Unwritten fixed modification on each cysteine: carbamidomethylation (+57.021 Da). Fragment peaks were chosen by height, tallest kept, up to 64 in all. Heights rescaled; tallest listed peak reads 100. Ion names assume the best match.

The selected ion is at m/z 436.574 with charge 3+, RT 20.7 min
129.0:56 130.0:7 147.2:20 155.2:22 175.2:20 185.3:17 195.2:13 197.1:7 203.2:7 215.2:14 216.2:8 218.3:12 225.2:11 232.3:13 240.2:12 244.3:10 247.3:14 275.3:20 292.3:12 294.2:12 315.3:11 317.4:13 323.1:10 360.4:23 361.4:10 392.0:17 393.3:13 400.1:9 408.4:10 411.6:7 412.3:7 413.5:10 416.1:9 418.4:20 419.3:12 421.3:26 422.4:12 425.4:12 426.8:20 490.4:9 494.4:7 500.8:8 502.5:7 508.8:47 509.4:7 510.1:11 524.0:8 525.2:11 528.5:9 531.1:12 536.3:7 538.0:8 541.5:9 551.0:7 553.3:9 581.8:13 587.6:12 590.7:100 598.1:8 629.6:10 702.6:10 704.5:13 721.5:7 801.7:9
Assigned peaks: 175.2: y1 | 232.3: y2 | 360.4: y3 | 587.6: y5 | 702.6: y6 | 801.7: y7 | 508.8: y9^2 | 590.7: y10^2 | 292.3: b2 | 721.5: b6 | 418.4: b7^2 | 215.2: y2-NH3 | 275.3: b2-NH3
Matches: {"KYSQVDNLKGR": "near certain, 99%"}
Chemical formula: C56H94N18O18; Calculated mass: 1306.6993 Da; Intensity explained: 34%; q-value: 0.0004; Protein match: Actin-binding Rho-activating protein (Abra, Q8BUZ1); Order taken from the database: S3-Q4

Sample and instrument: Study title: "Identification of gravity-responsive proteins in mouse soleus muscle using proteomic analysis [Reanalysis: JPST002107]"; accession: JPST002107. organism=Mus musculus. The sample was digested using trypsin. Precursors were fragmented using CID; instrument: LTQ Orbitrap Elite. Fragments were measured at unit resolution, so match them within 0.5 m/z.